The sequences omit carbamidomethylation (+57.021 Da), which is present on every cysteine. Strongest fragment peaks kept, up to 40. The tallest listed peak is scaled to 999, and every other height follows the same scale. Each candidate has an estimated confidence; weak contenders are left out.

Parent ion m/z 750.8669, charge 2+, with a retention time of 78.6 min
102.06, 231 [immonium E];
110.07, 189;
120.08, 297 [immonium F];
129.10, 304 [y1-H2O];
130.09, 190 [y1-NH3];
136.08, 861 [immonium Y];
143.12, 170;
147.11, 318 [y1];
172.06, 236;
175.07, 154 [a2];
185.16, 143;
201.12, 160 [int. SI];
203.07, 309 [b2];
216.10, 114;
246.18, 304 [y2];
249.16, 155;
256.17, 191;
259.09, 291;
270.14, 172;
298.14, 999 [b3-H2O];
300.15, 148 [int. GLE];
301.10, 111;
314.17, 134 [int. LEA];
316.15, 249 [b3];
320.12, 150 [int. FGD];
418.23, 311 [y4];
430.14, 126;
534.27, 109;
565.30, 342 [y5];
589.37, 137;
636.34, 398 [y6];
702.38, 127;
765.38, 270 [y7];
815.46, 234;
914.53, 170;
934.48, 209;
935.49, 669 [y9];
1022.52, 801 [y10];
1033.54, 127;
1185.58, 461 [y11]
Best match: N(deam)SIYSGLEAFGDVK
Est. probability: 98%
Could also be: none close
PTMs: deamidation on N1; Mass error: +3.2 ppm; Share of listed intensity explained: 73%; Cleavages seen: 10 of 13; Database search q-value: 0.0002; Protein match: Hydroxymethylglutaryl-CoA synthase, cytoplasmic (HMGCS1, Q01581); Residues: 292-305

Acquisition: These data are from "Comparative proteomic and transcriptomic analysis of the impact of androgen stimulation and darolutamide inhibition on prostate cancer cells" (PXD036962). The sample under study is from Homo sapiens. VCaP cells lysed in 5% SDS, trypsin digestion (S-trap), high-pH reverse phase fractionation into 6 fractions, 2 h nanoLC-MS/MS on Q Exactive Plus, label-free quantification with MaxQuant. The sample: strain: VCaP; material: prostate cancer cell line. The proteins had been digested by trypsin. For these measurements the instrument was Q Exactive Plus and fragmentation was done by HCD.